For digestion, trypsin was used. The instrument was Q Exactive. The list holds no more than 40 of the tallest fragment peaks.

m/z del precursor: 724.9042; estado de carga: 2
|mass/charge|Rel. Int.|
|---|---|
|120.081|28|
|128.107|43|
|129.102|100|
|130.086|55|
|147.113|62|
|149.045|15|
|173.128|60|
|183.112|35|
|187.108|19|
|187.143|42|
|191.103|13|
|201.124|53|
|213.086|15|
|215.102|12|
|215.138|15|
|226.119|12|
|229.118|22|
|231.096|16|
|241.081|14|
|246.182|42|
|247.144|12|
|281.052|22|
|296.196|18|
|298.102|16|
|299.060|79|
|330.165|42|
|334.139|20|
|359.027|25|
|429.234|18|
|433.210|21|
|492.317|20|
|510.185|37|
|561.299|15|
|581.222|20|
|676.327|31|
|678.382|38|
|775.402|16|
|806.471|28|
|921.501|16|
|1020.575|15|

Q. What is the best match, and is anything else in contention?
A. VTLDVDKGEFVVK
Assignment confidence: near certain
Next best: none

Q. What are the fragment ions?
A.
mz,ion
129.102,y1-H2O
147.113,y1
173.128,a2
130.086,y1-NH3
201.124,b2
246.182,y2
330.165,int(TLD)
187.143,int(TL-CO)
678.382,y6
183.112,b2-H2O
806.471,y7
120.081,F immonium
229.118,int(LD)
433.210,int(GEFV)
492.317,y4
334.139,int(GEF)
187.108,int(DV-CO)
429.234,b4
296.196,b3-H2O
921.501,y8
215.138,int(TL)
1020.575,y9
215.102,int(DV)
247.144,int(FV)

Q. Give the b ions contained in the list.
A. b2 and b4.

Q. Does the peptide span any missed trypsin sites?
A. Count: 1. Location: after K7.